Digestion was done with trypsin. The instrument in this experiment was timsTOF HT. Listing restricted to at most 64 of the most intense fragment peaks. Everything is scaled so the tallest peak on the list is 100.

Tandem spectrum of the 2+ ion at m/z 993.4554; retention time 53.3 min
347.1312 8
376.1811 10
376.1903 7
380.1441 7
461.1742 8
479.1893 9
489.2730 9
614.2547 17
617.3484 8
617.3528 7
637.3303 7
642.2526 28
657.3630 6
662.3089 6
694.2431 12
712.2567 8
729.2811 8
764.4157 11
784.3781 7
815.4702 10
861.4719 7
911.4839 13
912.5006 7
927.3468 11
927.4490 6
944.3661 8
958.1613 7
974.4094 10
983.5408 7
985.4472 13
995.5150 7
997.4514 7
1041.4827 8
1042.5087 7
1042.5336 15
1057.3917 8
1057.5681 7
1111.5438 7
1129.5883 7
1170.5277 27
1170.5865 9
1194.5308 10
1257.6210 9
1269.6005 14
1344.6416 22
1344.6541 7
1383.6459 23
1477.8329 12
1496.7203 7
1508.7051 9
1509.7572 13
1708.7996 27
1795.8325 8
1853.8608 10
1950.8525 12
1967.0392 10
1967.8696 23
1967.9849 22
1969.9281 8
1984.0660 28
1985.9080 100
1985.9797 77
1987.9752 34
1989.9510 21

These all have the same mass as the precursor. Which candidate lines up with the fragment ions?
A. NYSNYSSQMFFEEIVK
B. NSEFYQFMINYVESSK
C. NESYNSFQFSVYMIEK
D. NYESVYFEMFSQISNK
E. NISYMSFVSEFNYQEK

Answer: A
Matching b and y ions: 12 for A, 1 for B, 0 for C, 1 for D and 0 for E.

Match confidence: near certain, 99%
Peak assignments:
617.35 y5+
764.42 y6+
911.48 y7+
1042.53 y8+
1170.59 y9+
1257.62 y10+
1344.65 y11+
1708.80 y14+
479.19 b4+
642.25 b5+
729.28 b6+
944.37 b8+
1853.86 y15-H2O+
347.13 b3-H2O+
461.17 b4-H2O+
712.26 b6-NH3+
927.35 b8-NH3+
1057.39 b9-H2O+
614.25 a5+
1985.91 p+
Likely also present: LFDILNVENAASESTYAK [z=2] - b4+ 489.27, b7+ 815.47, y9+ 927.45, y10+ 1041.48, b10+ 1129.59, y11+ 1170.53, y12+ 1269.60, y13+ 1383.65, y14+ 1496.72